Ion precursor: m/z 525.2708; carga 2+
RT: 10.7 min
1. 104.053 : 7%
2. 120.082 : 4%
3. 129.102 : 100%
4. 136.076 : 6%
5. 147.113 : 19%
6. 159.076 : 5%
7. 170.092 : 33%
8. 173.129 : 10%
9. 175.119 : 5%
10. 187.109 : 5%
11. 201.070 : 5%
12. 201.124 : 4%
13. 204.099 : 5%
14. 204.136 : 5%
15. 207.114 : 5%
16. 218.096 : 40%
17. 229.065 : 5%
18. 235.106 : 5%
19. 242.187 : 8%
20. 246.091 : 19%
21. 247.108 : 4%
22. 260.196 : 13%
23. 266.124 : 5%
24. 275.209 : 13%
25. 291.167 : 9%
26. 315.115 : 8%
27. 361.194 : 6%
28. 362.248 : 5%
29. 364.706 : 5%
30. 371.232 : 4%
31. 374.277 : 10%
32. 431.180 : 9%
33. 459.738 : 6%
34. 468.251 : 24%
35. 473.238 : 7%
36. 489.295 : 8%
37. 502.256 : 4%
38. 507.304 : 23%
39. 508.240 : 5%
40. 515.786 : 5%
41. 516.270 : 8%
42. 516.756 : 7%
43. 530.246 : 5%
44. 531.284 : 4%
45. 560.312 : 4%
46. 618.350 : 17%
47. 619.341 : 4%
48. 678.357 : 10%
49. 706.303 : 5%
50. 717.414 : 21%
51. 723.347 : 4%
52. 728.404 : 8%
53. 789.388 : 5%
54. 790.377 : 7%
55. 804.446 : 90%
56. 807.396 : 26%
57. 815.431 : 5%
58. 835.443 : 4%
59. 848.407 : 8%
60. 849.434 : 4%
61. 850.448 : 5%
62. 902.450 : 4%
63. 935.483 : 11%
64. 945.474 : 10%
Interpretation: NMSVEDVKK
Estimated confidence: 99%
Mass error: +4.5 ppm
Bond coverage: 8 of 8
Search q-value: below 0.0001
Source protein: Peptidase M16 domain protein (Celly_2535, F0RIK8)
Protein positions: 897-905
Protein's organism: Cellulophaga lytica
Neutral mass: 1048.527 Da
Order not fixed by the main ion series: none
Annotation: 104.053 (imm. M); 129.102 (y1-H2O); 147.113 (y1); 187.109 (internal SV); 218.096 (a2); 229.065 (b2-NH3); 246.091 (b2); 275.209 (y2); 315.115 (b3-H2O); 374.277 (y3); 431.180 (internal SVED); 459.738 (y8-NH3++); 468.251 (y8++); 489.295 (y4); 516.270 (precursor-H2O++); 516.756 (precursor-NH3++); 618.350 (y5); 717.414 (y6); 804.446 (y7); 935.483 (y8)

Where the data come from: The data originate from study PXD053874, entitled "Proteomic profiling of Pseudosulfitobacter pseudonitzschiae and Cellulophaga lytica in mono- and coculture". Organisms in this study: Cellulophaga lytica and Pseudosulfitobacter pseudonitzschiae. Recorded for this sample: material: cells from agar colonies; medium: RMAR agar (1.2% agar). The protease here was trypsin. The spectra come from Orbitrap Exploris 480, and fragmentation was by HCD.